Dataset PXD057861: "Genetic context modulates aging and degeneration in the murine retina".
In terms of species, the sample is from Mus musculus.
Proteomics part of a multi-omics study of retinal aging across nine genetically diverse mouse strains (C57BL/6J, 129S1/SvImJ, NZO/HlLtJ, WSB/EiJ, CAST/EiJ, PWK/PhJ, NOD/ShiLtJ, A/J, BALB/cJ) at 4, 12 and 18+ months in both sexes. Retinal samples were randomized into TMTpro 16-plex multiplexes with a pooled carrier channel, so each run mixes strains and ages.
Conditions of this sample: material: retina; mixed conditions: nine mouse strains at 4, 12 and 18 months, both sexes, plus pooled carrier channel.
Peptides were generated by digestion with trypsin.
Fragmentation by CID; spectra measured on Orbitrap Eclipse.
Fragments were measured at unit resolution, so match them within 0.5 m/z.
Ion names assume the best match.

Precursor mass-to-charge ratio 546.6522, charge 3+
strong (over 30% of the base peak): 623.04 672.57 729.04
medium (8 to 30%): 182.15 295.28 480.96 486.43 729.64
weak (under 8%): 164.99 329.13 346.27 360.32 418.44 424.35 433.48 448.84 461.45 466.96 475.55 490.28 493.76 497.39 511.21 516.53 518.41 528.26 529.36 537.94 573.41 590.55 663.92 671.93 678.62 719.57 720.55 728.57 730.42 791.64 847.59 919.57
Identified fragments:
- 182.15: y1+
- 295.28: y2+
- 678.62: y6+
- 791.64: y7+
- 590.55: b3+
- 719.57: b4+
- 847.59: b5+
- 480.96: b6++
- 516.53: b7++
- 623.04: b9++
- 672.57: b10++
- 729.04: b11++
Best match: [TMTpro]-VSVEQIANVVLY
ID confidence: 90%
Elemental formula: C69[13C]7H125N15[15N]2O22; Taxon: Mus musculus; Precursor neutral mass: 1636.935 Da; Peptide ends: one end was not made by the enzyme; Residues whose order the peaks leave open: V1-V3, N8-V9